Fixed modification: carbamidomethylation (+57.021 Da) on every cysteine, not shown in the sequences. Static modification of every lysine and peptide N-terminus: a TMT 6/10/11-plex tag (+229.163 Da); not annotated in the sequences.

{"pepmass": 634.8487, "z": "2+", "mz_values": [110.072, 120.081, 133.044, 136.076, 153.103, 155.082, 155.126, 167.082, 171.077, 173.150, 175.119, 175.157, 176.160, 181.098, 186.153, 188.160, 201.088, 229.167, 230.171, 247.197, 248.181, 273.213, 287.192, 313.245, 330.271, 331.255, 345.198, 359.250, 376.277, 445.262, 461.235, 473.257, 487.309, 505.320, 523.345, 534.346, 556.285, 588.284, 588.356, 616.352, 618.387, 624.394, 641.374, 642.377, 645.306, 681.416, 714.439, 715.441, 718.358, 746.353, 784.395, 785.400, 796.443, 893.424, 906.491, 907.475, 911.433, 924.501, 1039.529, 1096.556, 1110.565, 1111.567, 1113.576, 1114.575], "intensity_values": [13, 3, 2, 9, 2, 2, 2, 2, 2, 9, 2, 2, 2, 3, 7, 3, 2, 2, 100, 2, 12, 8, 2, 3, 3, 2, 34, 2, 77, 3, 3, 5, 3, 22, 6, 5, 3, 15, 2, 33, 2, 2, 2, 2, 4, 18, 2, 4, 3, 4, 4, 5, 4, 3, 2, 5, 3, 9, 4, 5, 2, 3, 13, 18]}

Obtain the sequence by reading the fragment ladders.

With m/z 634.8487 and charge 2+, the precursor has a neutral mass of 1267.683 Da.

y ladder, starting at 19.018 for water plus a proton, read from the C-terminus:
y1 376.277: +357.259 = K(+229.16)
y2 523.345: +147.068 = F
y3 624.394: +101.049 = T
y4 681.416: +57.022 = G
y5 796.443: +115.027 = possibly D
y6 924.501: +128.058 = Q
Remaining mass between the last y ion and MH+: 344.19 = possibly D, after taking off the terminal +229.16

b ions in order from the N-terminus, measured from a proton (1.007):
b1 345.198: +344.191 = possibly D, after taking off the terminal +229.16
b2 473.257: +128.059 = Q
b3 588.284: +115.027 = possibly D
b4 645.306: +57.022 = G
b5 746.353: +101.047 = T
b6 893.424: +147.071 = F
From the last b ion to the whole peptide (MH+ - H2O): 357.26 = K(+229.16)

Sequence with mass gaps: <344.191>Q<115.027>GTFK.

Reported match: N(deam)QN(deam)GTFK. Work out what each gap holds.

(tmt)-N(deam) weighs 344.190, for the gap of 344.191.
N(deam) weighs 115.027, for the gap of 115.027.
Peptide mass: 1267.681 Da (calculated).

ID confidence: 0.99
Annotation: 120.081 -> immonium F; 230.171 -> intact tag; 345.198 -> b(1); 359.250 -> y(1)-17; 376.277 -> y(1); 445.262 -> a(2); 473.257 -> b(2); 523.345 -> y(2); 588.284 -> b(3); 624.394 -> y(3); 645.306 -> b(4); 681.416 -> y(4); 718.358 -> a(5); 746.353 -> b(5); 796.443 -> y(5); 893.424 -> b(6); 906.491 -> y(6)-18; 907.475 -> y(6)-17; 924.501 -> y(6)